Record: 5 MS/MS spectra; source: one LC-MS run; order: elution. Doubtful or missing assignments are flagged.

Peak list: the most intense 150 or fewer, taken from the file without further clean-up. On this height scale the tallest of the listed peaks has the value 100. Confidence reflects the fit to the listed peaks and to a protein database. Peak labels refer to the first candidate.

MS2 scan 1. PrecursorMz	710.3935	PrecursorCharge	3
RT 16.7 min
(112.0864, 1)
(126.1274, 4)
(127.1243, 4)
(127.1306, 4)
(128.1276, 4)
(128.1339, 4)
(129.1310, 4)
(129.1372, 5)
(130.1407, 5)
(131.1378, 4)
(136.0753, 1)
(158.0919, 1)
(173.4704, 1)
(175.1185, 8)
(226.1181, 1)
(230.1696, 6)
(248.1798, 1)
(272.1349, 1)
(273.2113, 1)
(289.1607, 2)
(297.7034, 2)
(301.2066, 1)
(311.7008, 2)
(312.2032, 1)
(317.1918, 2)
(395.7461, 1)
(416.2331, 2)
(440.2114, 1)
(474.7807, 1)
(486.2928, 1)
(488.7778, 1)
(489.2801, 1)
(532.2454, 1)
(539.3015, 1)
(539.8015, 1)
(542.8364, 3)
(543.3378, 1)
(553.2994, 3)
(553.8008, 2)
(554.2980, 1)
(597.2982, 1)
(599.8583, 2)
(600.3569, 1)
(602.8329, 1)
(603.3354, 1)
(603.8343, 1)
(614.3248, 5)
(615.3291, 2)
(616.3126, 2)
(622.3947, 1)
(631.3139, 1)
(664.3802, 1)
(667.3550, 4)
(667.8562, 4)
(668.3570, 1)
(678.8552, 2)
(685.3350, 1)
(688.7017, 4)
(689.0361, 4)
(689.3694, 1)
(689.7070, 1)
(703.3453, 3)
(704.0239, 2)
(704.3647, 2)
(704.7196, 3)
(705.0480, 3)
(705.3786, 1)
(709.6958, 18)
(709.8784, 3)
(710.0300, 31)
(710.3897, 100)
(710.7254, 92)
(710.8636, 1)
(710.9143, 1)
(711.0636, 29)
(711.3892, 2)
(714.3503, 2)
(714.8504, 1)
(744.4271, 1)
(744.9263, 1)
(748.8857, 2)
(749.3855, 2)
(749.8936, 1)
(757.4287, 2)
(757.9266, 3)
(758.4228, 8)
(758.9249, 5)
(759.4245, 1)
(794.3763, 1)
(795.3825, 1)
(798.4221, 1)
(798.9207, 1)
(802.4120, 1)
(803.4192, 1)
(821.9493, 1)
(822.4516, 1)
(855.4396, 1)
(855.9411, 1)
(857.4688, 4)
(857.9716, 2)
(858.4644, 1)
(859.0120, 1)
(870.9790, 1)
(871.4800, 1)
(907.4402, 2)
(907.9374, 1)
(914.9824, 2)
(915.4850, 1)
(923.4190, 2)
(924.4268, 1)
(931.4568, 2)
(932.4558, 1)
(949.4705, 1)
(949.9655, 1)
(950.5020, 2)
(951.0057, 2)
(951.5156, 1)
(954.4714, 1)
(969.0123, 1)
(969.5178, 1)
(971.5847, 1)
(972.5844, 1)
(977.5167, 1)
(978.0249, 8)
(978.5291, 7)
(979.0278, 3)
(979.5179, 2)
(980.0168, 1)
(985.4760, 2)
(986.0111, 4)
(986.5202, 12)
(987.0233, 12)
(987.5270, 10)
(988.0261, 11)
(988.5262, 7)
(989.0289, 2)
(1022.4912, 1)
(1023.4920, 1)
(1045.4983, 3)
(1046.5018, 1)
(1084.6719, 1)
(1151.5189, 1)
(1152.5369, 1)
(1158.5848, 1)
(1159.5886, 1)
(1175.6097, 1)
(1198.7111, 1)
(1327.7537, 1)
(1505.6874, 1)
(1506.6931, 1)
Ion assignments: y1 +R 175.1185, y5 614.3248, y6 +K[+229.1629] 971.5847, y6^2+ 486.2928, y7 +I 1084.6719, y7^2+ 542.8364, y8 +N 1198.7111, y8^2+ 599.8583, y9 +E 1327.7537, y9^2+ 664.3802, y11^2+ +SV 757.4287, y12^2+ +E 821.9493, y13^2+ +A 857.4688, y14^2+ +N[+0.9840] 914.9824, b1 +[+229.1629]-A 301.2066, b2 +N[+0.9840] 416.2331, b4 +AE 616.3126, b5 +S 703.3453, b6 +V 802.4120, b7 +E 931.4568, b8 +N 1045.4983, b9 +I 1158.5848, b10^2+ +K[+229.1629] 758.4228, b12^2+ +PQ 870.9790, b14^2+ +VD 978.0249, y1-17 158.0919, y2-18 272.1349, y5-17 597.2982, b5-18 685.3350, b14-18^2+ 969.0123, a1 273.2113, parent-17^3+ 704.7196, parent^3+ 710.3897, internal-PQ 226.1181, internal-PQVD 440.2114, R-17 immonium 112.0864, intact tag 230.1696, reporter 126.1274, reporter 127.1243, reporter 127.1306, reporter 128.1276, reporter 128.1339, reporter 129.1310, reporter 129.1372, reporter 130.1407, reporter 131.1378, y7^2+ isotope 543.3378, y8^2+ isotope 600.3569, y5 isotope 615.3291, parent-17^3+ isotope 705.0480, parent-17^3+ 2nd isotope 705.3786, parent^3+ isotope 710.7254, parent^3+ 2nd isotope 711.0636, y11^2+ isotope 757.9266, b10^2+ isotope 758.9249, b10^2+ 2nd isotope 759.4245, b6 isotope 803.4192, y12^2+ isotope 822.4516, y13^2+ isotope 857.9716, b12^2+ isotope 871.4800, y14^2+ isotope 915.4850, b7 isotope 932.4558, b14-18^2+ isotope 969.5178, y6 isotope 972.5844, b14^2+ isotope 978.5291, b14^2+ 2nd isotope 979.0278, b8 isotope 1046.5018, b9 isotope 1159.5886
Top candidate: [+229.1629]-AN[+0.9840]AESVENIK[+229.1629]PQVDR (almost certain)
Elemental formula: C85[13C]8H155N23[15N]2O31 | Bonds covered: 12 of 14 | Protein match: Adenosylhomocysteinase (CTHT_0031560, G0S4M7) | Organism: Chaetomium thermophilum | Order taken from the database: P11-Q12, V13-D14

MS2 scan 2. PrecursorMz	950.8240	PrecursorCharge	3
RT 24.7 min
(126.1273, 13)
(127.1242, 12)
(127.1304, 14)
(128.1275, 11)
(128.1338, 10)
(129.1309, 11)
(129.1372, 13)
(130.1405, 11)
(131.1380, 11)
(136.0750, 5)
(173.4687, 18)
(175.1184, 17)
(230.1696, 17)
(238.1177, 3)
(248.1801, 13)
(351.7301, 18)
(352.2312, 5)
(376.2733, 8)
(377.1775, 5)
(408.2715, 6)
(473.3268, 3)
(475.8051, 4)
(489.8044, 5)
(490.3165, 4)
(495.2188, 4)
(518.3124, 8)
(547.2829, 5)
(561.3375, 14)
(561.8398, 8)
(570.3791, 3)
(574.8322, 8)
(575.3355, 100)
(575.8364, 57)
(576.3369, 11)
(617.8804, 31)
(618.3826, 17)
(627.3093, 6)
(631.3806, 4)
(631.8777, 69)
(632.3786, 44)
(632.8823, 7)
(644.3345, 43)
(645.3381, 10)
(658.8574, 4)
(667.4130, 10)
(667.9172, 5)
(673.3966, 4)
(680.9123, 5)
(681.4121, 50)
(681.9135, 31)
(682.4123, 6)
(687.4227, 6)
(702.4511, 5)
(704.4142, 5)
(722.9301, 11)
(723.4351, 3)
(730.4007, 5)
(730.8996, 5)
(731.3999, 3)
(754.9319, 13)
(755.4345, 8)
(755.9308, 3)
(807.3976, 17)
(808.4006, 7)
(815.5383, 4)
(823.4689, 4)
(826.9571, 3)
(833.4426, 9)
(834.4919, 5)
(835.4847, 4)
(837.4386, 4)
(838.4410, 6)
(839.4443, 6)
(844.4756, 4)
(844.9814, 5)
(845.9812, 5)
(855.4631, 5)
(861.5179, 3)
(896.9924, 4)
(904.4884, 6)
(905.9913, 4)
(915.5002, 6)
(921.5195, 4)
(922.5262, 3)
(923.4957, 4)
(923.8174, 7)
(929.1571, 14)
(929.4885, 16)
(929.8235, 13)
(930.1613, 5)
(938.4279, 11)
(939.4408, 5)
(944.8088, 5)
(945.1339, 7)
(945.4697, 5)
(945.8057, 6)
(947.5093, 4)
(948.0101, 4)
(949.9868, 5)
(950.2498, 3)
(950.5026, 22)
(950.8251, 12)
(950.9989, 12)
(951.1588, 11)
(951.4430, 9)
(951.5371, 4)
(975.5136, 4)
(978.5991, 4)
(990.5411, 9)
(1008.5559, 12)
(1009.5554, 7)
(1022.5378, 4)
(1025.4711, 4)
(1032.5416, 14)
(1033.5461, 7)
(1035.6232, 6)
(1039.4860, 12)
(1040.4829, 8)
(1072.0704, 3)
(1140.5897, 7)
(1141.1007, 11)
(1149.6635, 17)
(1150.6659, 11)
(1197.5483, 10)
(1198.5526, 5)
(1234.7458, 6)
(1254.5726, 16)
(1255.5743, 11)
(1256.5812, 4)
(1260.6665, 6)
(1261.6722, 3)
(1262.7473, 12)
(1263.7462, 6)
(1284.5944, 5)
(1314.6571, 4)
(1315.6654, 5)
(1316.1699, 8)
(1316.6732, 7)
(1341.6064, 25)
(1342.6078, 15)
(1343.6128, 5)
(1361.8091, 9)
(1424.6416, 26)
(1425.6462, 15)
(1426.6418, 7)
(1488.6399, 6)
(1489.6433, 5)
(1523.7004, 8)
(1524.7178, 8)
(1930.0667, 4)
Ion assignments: y1 +R 175.1184, y3 +SD 377.1775, y5 +GL 547.2829, y6 +P 644.3345, y7 +Y 807.3976, y8 +M 938.4279, y9 +T 1039.4860, y11 +GT 1197.5483, y12 +G 1254.5726, y13 +S 1341.6064, y14 +M[+15.9949] 1488.6399, b2 +[+229.1629]-K[+229.1629]D 702.4511, b2^2+ 351.7301, b3 +L 815.5383, b3^2+ 408.2715, b4 +Y 978.5991, b4^2+ 489.8044, b5 +G 1035.6232, b5^2+ 518.3124, b6 +N 1149.6635, b6^2+ 575.3355, b7 +I 1262.7473, b7^2+ 631.8777, b8 +V 1361.8091, b8^2+ 681.4121, b9^2+ +M[+15.9949] 754.9319, b11^2+ +SG 826.9571, b12^2+ +G 855.4631, b13^2+ +T 905.9913, y6-17 627.3093, y14-64 1424.6416, b13-18^2+ 896.9924, b14-18^2+ 947.5093, a7 1234.7458, parent-64^3+ 929.1571, parent-17^3+ 944.8088, Y immonium 136.0750, intact tag 230.1696, reporter 126.1273, reporter 127.1242, reporter 127.1304, reporter 128.1275, reporter 128.1338, reporter 129.1309, reporter 129.1372, reporter 130.1405, reporter 131.1380, b2^2+ isotope 352.2312, b6^2+ isotope 575.8364, b6^2+ 2nd isotope 576.3369, b7^2+ isotope 632.3786, b7^2+ 2nd isotope 632.8823, y6 isotope 645.3381, b8^2+ isotope 681.9135, b8^2+ 2nd isotope 682.4123, b9^2+ isotope 755.4345, b9^2+ 2nd isotope 755.9308, y7 isotope 808.4006, parent-64^3+ isotope 929.4885, parent-64^3+ 2nd isotope 929.8235, parent-64^3+ 3rd isotope 930.1613, b14-18^2+ isotope 948.0101, y9 isotope 1040.4829, b6 isotope 1150.6659, y11 isotope 1198.5526, y12 isotope 1255.5743, y12 2nd isotope 1256.5812, b7 isotope 1263.7462, y13 isotope 1342.6078, y13 2nd isotope 1343.6128, y14-64 isotope 1425.6462, y14-64 2nd isotope 1426.6418, y14 isotope 1489.6433
Top candidate: [+229.1629]-K[+229.1629]DLYGNIVM[+15.9949]SGGTTMYPGLSDR isolated at M+1 (almost certain)
Elemental formula: C118[13C]8H203N29[15N]2O39S2 | Bonds covered: 18 of 21 | Protein match: Actin (CTHT_0062070, G0SE15) | Organism: Chaetomium thermophilum | Order taken from the database: K1-D2, G18-L19, S20-D21

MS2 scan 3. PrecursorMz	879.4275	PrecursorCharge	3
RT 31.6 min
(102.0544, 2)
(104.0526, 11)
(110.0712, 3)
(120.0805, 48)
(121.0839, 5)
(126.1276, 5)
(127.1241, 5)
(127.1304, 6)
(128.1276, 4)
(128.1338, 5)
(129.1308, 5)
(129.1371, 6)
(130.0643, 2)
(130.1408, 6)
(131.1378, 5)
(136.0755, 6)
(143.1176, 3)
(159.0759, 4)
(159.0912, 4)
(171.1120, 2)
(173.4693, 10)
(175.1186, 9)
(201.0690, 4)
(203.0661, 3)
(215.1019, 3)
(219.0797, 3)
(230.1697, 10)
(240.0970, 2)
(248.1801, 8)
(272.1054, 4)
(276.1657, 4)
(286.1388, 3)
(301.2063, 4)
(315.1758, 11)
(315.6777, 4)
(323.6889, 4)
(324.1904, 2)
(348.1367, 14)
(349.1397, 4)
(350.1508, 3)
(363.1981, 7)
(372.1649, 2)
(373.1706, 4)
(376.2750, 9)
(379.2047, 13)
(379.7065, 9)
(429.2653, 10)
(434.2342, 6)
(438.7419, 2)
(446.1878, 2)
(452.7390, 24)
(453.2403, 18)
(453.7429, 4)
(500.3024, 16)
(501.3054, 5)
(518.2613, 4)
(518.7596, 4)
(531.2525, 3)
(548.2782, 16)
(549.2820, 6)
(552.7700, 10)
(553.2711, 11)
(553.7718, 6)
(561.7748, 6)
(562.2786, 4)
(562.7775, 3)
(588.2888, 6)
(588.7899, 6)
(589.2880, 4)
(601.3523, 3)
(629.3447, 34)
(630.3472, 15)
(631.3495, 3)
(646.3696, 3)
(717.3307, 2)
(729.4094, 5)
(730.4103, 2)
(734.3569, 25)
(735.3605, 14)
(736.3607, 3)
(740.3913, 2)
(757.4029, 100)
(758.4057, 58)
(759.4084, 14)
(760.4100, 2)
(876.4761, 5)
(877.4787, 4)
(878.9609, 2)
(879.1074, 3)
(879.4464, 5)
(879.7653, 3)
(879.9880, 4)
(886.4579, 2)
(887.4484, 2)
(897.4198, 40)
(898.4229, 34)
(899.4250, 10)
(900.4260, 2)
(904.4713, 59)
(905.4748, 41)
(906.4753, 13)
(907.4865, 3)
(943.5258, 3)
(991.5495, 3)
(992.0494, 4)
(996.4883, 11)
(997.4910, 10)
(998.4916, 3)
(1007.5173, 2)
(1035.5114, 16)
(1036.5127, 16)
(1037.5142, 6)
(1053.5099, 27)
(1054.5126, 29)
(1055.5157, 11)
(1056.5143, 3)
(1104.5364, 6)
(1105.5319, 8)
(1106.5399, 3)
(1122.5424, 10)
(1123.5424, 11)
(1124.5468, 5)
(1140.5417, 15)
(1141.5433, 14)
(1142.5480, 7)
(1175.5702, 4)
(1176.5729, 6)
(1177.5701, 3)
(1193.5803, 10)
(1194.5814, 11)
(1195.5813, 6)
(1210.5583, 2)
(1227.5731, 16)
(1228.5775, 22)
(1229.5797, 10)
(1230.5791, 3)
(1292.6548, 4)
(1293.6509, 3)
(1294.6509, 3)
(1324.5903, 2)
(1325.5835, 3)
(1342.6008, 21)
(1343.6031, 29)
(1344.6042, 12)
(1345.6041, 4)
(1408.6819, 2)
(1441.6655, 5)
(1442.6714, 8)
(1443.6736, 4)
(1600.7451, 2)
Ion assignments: y1 +R 175.1186, y2 +T 276.1657, y3 +S 363.1981, y4 +A 434.2342, y5 +N 548.2782, y6 +W 734.3569, y7 +Y 897.4198, y8 +V 996.4883, y9 +G 1053.5099, y10 +S 1140.5417, y11 +S 1227.5731, y12 +D 1342.6008, y13 +V 1441.6655, b1 +[+229.1629]-A 301.2063, b2 +Q 429.2653, b3 +A 500.3024, b4 +E 629.3447, b5 +Q 757.4029, b6 +F 904.4713, b7 +M 1035.5114, b8 +S 1122.5424, b9 +A 1193.5803, b10 +V 1292.6548, y5-17 531.2525, y6-17 717.3307, y10-18^2+ 561.7748, y12-18 1324.5903, y12-17 1325.5835, b6-18 886.4579, b6-17 887.4484, b8-18 1104.5364, b9-18 1175.5702, a4 601.3523, a5 729.4094, a6 876.4761, a7 1007.5173, internal-AV-28 143.1176, internal-SA 159.0759, internal-AV 171.1120, internal-MS-18 201.0690, internal-DS 203.0661, internal-VD 215.1019, internal-MS 219.0797, internal-AVD 286.1388, internal-YW 350.1508, internal-WNA 372.1649, internal-SAVD 373.1706, E immonium 102.0544, M immonium 104.0526, F immonium 120.0805, Y immonium 136.0755, W immonium 159.0912, intact tag 230.1697, reporter 126.1276, reporter 127.1241, reporter 127.1304, reporter 128.1276, reporter 128.1338, reporter 129.1308, reporter 129.1371, reporter 130.1408, reporter 131.1378, F immonium isotope 121.0839, b3 isotope 501.3054, y5 isotope 549.2820, y10-18^2+ isotope 562.2786, y10-18^2+ 2nd isotope 562.7775, b4 isotope 630.3472, b4 2nd isotope 631.3495, a5 isotope 730.4103, y6 isotope 735.3605, y6 2nd isotope 736.3607, b5 isotope 758.4057, b5 2nd isotope 759.4084, b5 3rd isotope 760.4100, a6 isotope 877.4787, y7 isotope 898.4229, y7 2nd isotope 899.4250, y7 3rd isotope 900.4260, b6 isotope 905.4748, b6 2nd isotope 906.4753, b6 3rd isotope 907.4865, y8 isotope 997.4910, y8 2nd isotope 998.4916, b7 isotope 1036.5127, b7 2nd isotope 1037.5142, y9 isotope 1054.5126, y9 2nd isotope 1055.5157, y9 3rd isotope 1056.5143, b8-18 isotope 1105.5319, b8-18 2nd isotope 1106.5399, b8 isotope 1123.5424, b8 2nd isotope 1124.5468, y10 isotope 1141.5433, y10 2nd isotope 1142.5480, b9-18 isotope 1176.5729, b9-18 2nd isotope 1177.5701, b9 isotope 1194.5814, b9 2nd isotope 1195.5813, y11 isotope 1228.5775, y11 2nd isotope 1229.5797, y11 3rd isotope 1230.5791, b10 isotope 1293.6509, b10 2nd isotope 1294.6509, y12 isotope 1343.6031, y12 2nd isotope 1344.6042, y12 3rd isotope 1345.6041, y13 isotope 1442.6714, y13 2nd isotope 1443.6736
Top candidate: [+229.1629]-AQAEQFMSAVDSSGVYWNASTR isolated at M+2 (highly likely)
Elemental formula: C111[13C]4H173N30[15N]O38S | Bonds covered: 21 of 21 | Protein match: glutamate-5-semialdehyde dehydrogenase (CTHT_0051500, G0SDE5) | Organism: Chaetomium thermophilum | Order taken from the database: none

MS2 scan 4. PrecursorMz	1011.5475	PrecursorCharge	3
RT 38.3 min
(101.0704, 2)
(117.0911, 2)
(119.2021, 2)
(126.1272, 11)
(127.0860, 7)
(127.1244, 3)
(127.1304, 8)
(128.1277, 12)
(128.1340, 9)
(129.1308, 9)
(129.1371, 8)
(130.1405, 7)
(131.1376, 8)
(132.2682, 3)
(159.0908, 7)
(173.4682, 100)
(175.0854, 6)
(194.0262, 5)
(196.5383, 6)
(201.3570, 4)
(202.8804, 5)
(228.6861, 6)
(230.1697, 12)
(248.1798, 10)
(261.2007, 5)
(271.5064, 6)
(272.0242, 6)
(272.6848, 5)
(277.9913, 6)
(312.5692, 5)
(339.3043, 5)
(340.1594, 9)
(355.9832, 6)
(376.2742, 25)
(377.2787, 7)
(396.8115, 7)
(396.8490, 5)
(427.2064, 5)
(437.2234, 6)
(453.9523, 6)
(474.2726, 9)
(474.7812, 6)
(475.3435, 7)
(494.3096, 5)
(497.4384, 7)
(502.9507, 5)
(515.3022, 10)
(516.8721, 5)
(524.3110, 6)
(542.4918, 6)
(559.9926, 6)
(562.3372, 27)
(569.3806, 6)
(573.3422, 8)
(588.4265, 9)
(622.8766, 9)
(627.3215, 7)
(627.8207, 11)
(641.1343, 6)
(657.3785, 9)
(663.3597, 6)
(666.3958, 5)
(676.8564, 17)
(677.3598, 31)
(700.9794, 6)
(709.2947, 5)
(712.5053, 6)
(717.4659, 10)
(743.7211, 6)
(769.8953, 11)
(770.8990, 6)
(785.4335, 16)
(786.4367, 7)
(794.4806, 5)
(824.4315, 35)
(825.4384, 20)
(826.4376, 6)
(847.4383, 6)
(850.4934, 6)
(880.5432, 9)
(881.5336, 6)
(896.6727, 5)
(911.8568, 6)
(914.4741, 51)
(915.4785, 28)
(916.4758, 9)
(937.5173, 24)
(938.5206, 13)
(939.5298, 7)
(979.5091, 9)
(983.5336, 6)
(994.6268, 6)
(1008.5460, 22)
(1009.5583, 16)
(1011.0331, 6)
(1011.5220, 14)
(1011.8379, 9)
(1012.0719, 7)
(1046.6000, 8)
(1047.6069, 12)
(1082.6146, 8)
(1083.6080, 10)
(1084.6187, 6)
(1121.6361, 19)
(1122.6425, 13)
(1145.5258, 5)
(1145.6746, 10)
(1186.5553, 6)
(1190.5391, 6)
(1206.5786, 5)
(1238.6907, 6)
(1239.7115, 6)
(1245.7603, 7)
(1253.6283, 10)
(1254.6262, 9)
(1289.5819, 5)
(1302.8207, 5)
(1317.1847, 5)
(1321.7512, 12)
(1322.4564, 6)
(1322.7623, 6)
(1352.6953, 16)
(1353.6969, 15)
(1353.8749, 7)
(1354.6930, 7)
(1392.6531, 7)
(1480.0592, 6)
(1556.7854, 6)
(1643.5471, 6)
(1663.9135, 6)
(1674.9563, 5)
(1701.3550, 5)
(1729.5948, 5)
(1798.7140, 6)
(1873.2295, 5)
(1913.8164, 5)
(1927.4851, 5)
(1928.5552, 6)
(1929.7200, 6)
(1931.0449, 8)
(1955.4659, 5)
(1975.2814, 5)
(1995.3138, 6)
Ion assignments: y1 +K[+229.1629] 376.2742, y2 +V 475.3435, y3 +L 588.4265, y4 +E 717.4659, y5 +Y 880.5432, y7 +AM 1082.6146, y9 +GV 1238.6907, b6 850.4934, b8 +PV 1046.6000, b9 +V 1145.6746, y10-18 1321.7512, y16-18^2+ 983.5336, intact tag 230.1697, reporter 126.1272, reporter 127.1244, reporter 127.1304, reporter 128.1277, reporter 128.1340, reporter 129.1308, reporter 129.1371, reporter 130.1405, reporter 131.1376, y1 isotope 377.2787, b8 isotope 1047.6069, y10-18 isotope 1322.7623
Top candidate: [+229.1629]-IYSISGPVVVAEDMTGVAMYELVK[+229.1629] isolated at M+3 (highly likely)
Elemental formula: C132[13C]8H227N27[15N]2O40S2 | Bonds covered: 10 of 23 | Protein match: V-type proton ATPase catalytic subunit A (CTHT_0027860, G0S792) | Organism: Chaetomium thermophilum | Order taken from the database: I1-G6, P7-V8, V10-T15, G16-V17, A18-M19

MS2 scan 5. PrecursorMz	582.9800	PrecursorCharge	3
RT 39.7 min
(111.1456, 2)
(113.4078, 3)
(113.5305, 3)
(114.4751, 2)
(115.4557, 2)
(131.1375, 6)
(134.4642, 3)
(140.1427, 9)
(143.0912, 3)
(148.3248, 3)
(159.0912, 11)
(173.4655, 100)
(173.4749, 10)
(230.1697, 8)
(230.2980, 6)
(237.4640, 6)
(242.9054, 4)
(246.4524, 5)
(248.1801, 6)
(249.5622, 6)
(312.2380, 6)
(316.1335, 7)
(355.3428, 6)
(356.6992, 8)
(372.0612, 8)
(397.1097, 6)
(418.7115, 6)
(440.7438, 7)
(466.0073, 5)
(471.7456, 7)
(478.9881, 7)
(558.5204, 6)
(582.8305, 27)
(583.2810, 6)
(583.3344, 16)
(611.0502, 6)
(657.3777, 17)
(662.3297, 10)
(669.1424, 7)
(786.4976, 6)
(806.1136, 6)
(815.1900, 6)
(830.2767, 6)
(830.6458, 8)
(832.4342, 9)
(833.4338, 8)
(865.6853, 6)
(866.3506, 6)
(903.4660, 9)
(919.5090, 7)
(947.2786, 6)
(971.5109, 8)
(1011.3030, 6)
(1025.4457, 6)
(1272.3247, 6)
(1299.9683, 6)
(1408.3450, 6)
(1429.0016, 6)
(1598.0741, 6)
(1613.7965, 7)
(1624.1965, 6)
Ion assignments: y5 662.3297, y7 +GL 832.4342, y8 +A 903.4660, b4 657.3777, b7 +WAG 971.5109, W immonium 159.0912, intact tag 230.1697, reporter 131.1375, y7 isotope 833.4338
Top candidate: [+229.1629]-QLGEWAGLC[+57.0215]VLDR isolated at M+1 (more likely than not)

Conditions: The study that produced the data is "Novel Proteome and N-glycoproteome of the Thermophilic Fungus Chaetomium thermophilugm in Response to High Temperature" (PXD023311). The sample originates from Thermochaetoides thermophila. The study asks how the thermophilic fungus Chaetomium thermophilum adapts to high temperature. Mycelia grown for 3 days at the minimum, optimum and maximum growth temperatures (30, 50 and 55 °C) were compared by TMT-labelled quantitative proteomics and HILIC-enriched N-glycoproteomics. Experimental condition: strain: CGMCC 3.17990; material: mycelium; medium: CCM medium; time: 3 days growth; temperature: 30, 50 and 55 °C mixed in one TMT set; fraction: 9. The digestion used trypsin. Fragmentation: HCD; instrument: Q Exactive Plus.